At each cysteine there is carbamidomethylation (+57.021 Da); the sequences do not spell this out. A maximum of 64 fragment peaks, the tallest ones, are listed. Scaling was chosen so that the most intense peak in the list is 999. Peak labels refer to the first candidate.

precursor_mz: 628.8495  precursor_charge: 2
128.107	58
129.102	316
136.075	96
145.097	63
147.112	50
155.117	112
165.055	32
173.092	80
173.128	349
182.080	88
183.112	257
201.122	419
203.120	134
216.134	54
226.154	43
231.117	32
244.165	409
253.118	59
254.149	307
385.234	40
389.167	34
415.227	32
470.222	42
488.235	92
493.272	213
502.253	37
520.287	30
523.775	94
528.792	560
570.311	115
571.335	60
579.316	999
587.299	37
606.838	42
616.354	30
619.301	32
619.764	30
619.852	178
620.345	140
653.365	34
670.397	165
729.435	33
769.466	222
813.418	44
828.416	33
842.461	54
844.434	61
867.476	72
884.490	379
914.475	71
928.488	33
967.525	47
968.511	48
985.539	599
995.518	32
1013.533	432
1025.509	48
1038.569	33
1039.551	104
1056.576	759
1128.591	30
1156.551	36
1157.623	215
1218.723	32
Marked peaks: 129.102 [y1-H2O], 145.097 [internal TA-CO], 147.112 [y1], 173.092 [internal TA], 173.128 [a2], 183.112 [b2-H2O], 201.122 [b2], 226.154 [y2-H2O], 244.165 [y2], 254.149 [b3-H2O], 385.234 [y7^2+], 389.167 [internal TATD], 415.227 [y4], 470.222 [b5-H2O], 488.235 [b5], 493.272 [y9^2+], 528.792 [y10^2+], 570.311 [y11-H2O^2+], 579.316 [y11^2+], 587.299 [b6], 653.365 [y6-NH3], 670.397 [y6], 769.466 [y7], 884.490 [y8], 967.525 [y9-H2O], 968.511 [y9-NH3], 985.539 [y9], 995.518 [b10-H2O], 1013.533 [b10], 1038.569 [y10-H2O], 1039.551 [y10-NH3], 1056.576 [y10], 1157.623 [y11]
Sequence: VTATDVVRGNPK (firm, 99%)
Mods: none; Matched intensity: 80%; Source protein: Plastin-2 (LCP1, P13796); Protein positions: 350-361; Order taken from the database: V7-R8, G9-N10

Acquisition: The sample was sourced from Homo sapiens. Note that fragmentation was by HCD.